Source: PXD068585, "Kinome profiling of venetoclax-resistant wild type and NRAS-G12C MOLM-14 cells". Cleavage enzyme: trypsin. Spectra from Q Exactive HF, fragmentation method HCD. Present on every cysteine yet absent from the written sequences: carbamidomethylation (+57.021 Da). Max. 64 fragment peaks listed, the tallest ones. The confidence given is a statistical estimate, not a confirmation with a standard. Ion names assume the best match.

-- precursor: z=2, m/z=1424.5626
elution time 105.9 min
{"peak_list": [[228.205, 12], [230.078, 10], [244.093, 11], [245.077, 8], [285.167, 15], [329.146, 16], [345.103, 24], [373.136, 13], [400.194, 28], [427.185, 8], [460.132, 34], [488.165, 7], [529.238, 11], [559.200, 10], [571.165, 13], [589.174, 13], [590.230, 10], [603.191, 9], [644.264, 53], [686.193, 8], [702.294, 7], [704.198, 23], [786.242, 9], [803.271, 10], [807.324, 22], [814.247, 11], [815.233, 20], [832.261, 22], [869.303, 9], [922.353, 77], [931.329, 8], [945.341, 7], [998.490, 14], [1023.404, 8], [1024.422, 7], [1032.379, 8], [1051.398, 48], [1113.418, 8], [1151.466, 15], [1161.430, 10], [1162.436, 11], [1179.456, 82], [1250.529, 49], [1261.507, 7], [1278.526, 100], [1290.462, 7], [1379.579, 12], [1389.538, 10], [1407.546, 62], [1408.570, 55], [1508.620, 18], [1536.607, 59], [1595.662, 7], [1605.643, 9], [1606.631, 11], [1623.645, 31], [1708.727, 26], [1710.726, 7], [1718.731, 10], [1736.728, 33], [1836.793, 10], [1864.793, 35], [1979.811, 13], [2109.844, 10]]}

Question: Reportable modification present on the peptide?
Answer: Nope.

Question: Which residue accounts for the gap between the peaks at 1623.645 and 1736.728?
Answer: The distance between the peaks is 113.083, which fits the residue mass of leucine or isoleucine (L/I), 113.084.

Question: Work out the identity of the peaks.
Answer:
- 1278.526: b10
- 1179.456: b9
- 922.353: b7
- 1536.607: b12
- 644.264: b5
- 1250.529: a10
- 1051.398: b8
- 1864.793: b15
- 460.132: internal DDND
- 1736.728: b14
- 1623.645: b13
- 400.194: b3
- 1708.727: a14
- 345.103: internal DDN
- 807.324: b6
- 1508.620: a12
- 329.146: internal NDV
- 285.167: b2
- 1151.466: a9
- 1979.811: b16
- 373.136: internal QDE
- 1162.436: b9-NH3
- 529.238: b4
- 244.093: internal QD
- 230.078: internal DN
- 1718.731: b14-H2O
- 1836.793: a15
- 1605.643: b13-H2O
- 245.077: internal DE
- 1023.404: a8
- 1261.507: b10-NH3
- 488.165: internal QDED

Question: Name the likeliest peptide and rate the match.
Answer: RQDEDYDEQVEESLQDEDDNDVY 99%

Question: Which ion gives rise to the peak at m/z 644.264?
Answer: The ion at m/z 644.264 is b5, corresponding to the first 5 residues (RQDED), charge 1+.